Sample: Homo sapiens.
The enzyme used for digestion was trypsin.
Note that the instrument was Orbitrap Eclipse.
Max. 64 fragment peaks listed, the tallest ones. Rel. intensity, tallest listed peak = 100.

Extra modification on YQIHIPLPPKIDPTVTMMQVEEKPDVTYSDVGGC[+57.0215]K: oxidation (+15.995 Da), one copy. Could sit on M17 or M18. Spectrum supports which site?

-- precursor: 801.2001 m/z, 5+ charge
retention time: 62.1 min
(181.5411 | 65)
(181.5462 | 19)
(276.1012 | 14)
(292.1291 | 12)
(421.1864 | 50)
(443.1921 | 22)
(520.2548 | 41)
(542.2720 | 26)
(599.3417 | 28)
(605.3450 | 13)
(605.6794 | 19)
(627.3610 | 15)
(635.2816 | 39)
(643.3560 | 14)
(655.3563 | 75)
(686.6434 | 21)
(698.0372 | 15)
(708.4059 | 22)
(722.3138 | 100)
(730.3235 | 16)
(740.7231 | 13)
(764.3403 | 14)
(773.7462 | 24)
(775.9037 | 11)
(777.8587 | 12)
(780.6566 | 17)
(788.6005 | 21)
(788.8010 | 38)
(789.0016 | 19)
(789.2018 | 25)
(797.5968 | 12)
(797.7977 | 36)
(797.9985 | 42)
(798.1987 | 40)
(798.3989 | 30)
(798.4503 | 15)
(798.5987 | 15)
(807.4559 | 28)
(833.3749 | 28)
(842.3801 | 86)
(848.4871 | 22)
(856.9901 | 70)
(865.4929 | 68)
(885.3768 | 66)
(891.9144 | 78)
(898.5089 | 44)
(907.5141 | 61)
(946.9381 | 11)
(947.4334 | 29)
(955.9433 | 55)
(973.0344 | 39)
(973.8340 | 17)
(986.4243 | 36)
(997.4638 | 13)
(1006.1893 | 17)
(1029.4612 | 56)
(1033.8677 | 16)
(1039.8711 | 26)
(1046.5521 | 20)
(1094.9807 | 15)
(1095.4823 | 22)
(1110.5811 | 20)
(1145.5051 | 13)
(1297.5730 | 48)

Evidence: y18+++ at 686.6434, b17++ at 973.0344 and y18++ at 1029.4612. Fits M18. Does not fit M17. The modification is on M18: YQIHIPLPPKIDPTVTMM[+15.9949]QVEEKPDVTYSDVGGC[+57.0215]K.

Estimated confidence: 98%
Explained peaks:
y4: 421.1864
y5: 520.2548
y6: 635.2816
y7: 722.3138
y8: 885.3768
y8++: 443.1921
y9: 986.4243
y12: 1297.5730
y14++: 777.8587
y15++: 842.3801
y16++: 891.9144
y17++: 955.9433
y18++: 1029.4612
y18+++: 686.6434
y19++: 1094.9807
y19+++: 730.3235
y20++: 1145.5051
b2: 292.1291
b4: 542.2720
b5: 655.3563
b7: 865.4929
b12++: 708.4059
b14++: 807.4559
b15++: 856.9901
b16++: 907.5141
b16+++: 605.3450
b17++: 973.0344
b18++: 1046.5521
b18+++: 698.0372
b19++: 1110.5811
b19+++: 740.7231
b20+++: 773.7462
b26+++: 1006.1893
b27+++: 1039.8711
y15-H2O++: 833.3749
y17-H2O++: 946.9381
y17-NH3++: 947.4334
y18-CH4SO++: 997.4638
b14-H2O++: 798.4503
b16-H2O++: 898.5089
a5: 627.3610
precursor-H2O^5: 797.5968
precursor-NH3^5: 797.7977
internal M[+15.9949]Q: 276.1012
b16+++ isotope: 605.6794
precursor-NH3^5 isotope: 797.9985
precursor-NH3^5 2nd isotope: 798.1987
precursor-NH3^5 3rd isotope: 798.3989
y19++ isotope: 1095.4823